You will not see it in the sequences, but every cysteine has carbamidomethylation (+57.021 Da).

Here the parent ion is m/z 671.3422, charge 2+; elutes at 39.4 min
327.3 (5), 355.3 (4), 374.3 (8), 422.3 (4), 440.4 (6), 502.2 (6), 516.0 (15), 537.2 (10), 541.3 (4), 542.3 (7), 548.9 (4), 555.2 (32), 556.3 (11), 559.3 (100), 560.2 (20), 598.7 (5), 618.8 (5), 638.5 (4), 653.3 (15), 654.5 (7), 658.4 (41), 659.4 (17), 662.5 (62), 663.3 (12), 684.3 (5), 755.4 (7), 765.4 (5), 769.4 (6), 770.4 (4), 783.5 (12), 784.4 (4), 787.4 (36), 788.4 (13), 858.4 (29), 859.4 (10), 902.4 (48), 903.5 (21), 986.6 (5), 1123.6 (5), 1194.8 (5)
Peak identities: 374.3 y3 +QAR, 502.2 y4 +Q, 559.3 y5 +G, 658.4 y6 +V, 787.4 y7 +E, 902.4 y8 +D, 516.0 y9^2 +K, 440.4 b4, 555.2 b5 +D, 684.3 b6 +E, 783.5 b7 +V, 541.3 y5-H2O, 542.3 y5-NH3, 769.4 y7-H2O, 422.3 b4-H2O, 537.2 b5-H2O, 765.4 b7-H2O, 755.4 a7, 662.5 prec-H2O^2, 556.3 b5 M+1, 560.2 y5 M+1, 659.4 y6 M+1, 784.4 b7 M+1, 788.4 y7 M+1, 903.5 y8 M+1
Proposed sequence: [Gln->pyro-Glu]-QLSKDEVGQQAR
Estimated confidence: 99%
Close rivals: none in contention
Modifications: cyclisation to pyroglutamate on the N-terminus
Formula: C55H92N18O21
Precursor error: +1.0 ppm
Backbone bonds with an ion: 7 of 11
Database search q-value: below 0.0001
Precursor neutral mass: 1340.670 Da

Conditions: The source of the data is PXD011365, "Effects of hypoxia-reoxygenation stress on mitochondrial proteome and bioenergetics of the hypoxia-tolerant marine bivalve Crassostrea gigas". The biological source of the sample is Magallana gigas. Sample details: material: gill mitochondria; extract: phosphoprotein-enriched mitochondrial proteins. Peptides were produced with trypsin as the protease. How were the ions fragmented? By CID. Fragments were measured at unit resolution, so match them within 0.5 m/z.